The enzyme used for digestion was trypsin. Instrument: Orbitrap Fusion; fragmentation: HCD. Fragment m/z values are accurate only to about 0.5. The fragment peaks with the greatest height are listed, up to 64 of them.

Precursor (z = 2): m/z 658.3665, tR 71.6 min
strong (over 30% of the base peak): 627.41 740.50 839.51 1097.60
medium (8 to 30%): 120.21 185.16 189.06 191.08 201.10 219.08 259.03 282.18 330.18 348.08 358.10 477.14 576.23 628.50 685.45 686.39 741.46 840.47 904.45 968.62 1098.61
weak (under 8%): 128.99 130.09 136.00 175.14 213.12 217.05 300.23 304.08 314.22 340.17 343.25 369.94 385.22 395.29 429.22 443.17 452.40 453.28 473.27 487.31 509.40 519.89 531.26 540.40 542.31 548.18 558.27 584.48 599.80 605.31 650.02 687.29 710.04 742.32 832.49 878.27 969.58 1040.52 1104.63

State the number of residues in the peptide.
Number of residues: 11.

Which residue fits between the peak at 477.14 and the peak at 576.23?
The gap comes to 99.09. The residue that fits is valine (V), residue mass 99.07.

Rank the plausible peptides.
1. FAEEVLPLLER (very strong)

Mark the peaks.
175.14: y1
304.08: y2
627.41: y5
314.22: y5++
740.50: y6
839.51: y7
968.62: y8
1097.60: y9
219.08: b2
348.08: b3
477.14: b4
576.23: b5
201.10: b2-H2O
330.18: b3-H2O
558.27: b5-H2O
191.08: a2
628.50: y5 13C
741.46: y6 13C
840.47: y7 13C
969.58: y8 13C
1098.61: y9 13C

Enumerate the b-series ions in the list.
b2, b3, b4 and b5.

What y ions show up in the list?
y1, y2, y5, y6, y7, y8 and y9.

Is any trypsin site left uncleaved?
None.

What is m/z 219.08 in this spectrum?
The ion b2 gives the peak at m/z 219.08; it corresponds to the first 2 residues (FA), charge 1+.